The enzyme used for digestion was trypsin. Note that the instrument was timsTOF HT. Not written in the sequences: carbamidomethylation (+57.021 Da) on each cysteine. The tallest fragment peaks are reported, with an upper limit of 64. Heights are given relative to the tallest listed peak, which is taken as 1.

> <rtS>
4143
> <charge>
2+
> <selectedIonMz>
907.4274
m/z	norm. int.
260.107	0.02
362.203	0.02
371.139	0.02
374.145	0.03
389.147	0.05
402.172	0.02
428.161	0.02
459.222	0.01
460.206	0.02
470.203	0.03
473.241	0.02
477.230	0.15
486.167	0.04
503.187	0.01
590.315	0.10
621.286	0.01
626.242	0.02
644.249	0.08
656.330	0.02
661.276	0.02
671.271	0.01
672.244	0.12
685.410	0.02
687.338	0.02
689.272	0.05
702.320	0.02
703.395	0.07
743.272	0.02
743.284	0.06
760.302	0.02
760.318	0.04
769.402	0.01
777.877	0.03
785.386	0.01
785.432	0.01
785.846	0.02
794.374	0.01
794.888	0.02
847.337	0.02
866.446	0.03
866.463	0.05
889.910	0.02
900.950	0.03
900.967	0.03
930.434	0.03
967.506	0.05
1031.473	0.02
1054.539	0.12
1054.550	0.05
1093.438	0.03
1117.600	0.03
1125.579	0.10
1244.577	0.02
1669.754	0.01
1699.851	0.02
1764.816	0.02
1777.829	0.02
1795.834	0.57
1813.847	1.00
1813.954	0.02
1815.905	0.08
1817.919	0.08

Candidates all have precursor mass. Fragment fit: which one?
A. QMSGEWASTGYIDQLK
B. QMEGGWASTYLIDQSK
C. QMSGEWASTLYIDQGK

The answer is B.

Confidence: secure, 99%
Identified fragments:
  260.107 b2
  362.203 y3
  371.139 b3-H2O
  389.147 b3
  428.161 b4-H2O
  459.222 y4-H2O
  460.206 y4-NH3
  477.230 y4
  486.167 b5-NH3
  503.187 b5
  590.315 y5
  656.330 y11^2
  661.276 a6
  671.271 b6-H2O
  672.244 b6-NH3
  689.272 b6
  703.395 y6
  743.284 b7-NH3
  760.302 b7
  777.877 y14^2
  847.337 b8
  866.463 y7
  967.506 y8
  1054.539 y9
  1093.438 b10-H2O
  1125.579 y10
  1813.847 prec